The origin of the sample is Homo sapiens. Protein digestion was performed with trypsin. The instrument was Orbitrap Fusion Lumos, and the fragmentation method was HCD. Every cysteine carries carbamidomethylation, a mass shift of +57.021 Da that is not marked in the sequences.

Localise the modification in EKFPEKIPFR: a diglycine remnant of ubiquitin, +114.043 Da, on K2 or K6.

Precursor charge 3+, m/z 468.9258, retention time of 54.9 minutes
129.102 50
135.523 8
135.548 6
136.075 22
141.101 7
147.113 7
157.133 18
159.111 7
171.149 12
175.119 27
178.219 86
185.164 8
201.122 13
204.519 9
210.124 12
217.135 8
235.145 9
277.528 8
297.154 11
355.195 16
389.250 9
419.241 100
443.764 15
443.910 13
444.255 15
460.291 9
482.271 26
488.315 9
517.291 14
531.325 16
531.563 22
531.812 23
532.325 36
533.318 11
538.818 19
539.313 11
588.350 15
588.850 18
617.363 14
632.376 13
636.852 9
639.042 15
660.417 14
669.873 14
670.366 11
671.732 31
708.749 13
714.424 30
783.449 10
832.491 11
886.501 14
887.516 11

Checked against y(7)++ at 443.764, y(8)++ at 517.291 and y(7) at 886.501: K2 fits, no fit for K6. It is on K2, making the peptide EK(+114.04)FPEKIPFR.

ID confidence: 0.99
Peak identities: 175.119 y(1) | 210.124 y(3)++ | 355.195 int(PEK) | 419.241 y(3) | 443.764 y(7)++ | 517.291 y(8)++ | 532.325 y(4) | 660.417 y(5) | 886.501 y(7)